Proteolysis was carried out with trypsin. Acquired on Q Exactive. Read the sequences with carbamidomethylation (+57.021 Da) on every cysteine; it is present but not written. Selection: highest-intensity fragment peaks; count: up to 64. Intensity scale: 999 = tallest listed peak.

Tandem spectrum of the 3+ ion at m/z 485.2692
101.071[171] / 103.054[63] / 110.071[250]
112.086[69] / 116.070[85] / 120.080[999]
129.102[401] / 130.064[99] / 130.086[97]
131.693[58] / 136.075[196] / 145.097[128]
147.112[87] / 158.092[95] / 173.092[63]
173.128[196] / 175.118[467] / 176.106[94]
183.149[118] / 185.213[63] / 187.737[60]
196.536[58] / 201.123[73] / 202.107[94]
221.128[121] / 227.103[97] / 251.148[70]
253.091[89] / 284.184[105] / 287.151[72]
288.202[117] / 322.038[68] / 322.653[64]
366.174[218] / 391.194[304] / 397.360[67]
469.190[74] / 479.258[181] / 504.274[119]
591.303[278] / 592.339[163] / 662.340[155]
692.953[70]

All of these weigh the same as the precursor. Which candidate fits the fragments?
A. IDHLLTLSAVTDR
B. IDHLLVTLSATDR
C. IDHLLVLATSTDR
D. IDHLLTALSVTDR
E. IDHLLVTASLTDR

E
b and y ions matched: 5 for A, 6 for B, 5 for C, 5 for D and 8 for E.

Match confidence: 99%
Peak labels:
110.071 → imm H
112.086 → imm R-NH3
158.092 → y1-NH3
175.118 → y1
201.123 → a2
287.151 → y5-H2O²⁺
366.174 → b3
391.194 → y3
479.258 → b4
504.274 → y4
591.303 → y5
592.339 → b5
662.340 → y6